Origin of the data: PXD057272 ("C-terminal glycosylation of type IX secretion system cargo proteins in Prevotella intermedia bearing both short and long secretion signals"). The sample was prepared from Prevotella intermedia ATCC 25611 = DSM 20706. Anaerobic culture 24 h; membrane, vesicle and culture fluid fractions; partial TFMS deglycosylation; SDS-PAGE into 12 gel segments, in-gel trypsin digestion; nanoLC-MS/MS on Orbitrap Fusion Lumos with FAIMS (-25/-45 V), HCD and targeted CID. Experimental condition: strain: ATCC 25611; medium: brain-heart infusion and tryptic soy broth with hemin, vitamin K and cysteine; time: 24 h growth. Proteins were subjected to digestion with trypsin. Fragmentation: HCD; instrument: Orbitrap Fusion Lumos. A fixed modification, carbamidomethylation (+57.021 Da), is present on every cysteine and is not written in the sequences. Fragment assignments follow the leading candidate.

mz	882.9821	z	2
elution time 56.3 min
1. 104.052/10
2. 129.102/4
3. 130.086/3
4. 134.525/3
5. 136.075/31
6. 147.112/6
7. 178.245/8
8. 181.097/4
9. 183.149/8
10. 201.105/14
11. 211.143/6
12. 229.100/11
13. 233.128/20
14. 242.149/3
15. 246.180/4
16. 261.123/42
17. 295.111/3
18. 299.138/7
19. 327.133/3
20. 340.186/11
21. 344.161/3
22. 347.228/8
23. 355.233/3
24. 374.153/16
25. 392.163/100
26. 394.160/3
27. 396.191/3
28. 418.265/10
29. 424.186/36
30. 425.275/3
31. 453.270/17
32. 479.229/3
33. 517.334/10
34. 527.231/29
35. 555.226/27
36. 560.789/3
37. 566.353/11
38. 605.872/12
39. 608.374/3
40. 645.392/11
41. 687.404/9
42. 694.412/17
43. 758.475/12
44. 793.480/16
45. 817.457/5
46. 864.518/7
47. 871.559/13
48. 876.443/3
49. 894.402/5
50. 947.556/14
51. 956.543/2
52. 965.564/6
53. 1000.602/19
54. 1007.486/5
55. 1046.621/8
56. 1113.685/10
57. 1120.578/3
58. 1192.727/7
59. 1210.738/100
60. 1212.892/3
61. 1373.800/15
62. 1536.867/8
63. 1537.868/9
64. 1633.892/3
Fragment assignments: 147.112 y1, 246.180 y2, 347.228 y3, 418.265 y4, 517.334 y5, 645.392 y6, 758.475 y7, 871.559 y8, 1000.602 y9, 1113.685 y10, 1210.738 y11, 605.872 y11++, 1373.800 y12, 687.404 y12++, 1536.867 y13, 817.457 y14++, 229.100 b2, 392.163 b3, 555.226 b4, 894.402 b7, 1007.486 b8, 1120.578 b9, 129.102 y1-H2O, 130.086 y1-NH3, 1192.727 y11-H2O, 374.153 b3-H2O, 201.105 a2, 527.231 a4, 183.149 PI-CO internal, 211.143 PI internal, 233.128 PY-CO internal, 242.149 LQ internal, 261.123 PY internal, 299.138 YY-CO internal, 327.133 YY internal, 340.186 PIE internal, 355.233 LLQ internal, 424.186 PYY internal, 453.270 PIEL internal, 566.353 PIELL internal, 694.412 PIELLQ internal, 104.052 Imm-M, 136.075 Imm-Y, 1537.868 y13 isotope
ID: MPYYPIELLQVATVK (confidence 50%) or MPYYPLELLQVATVK (confidence 50%)
The I/L forms fit the peaks equally well.
Measured neutral mass: 1763.950 Da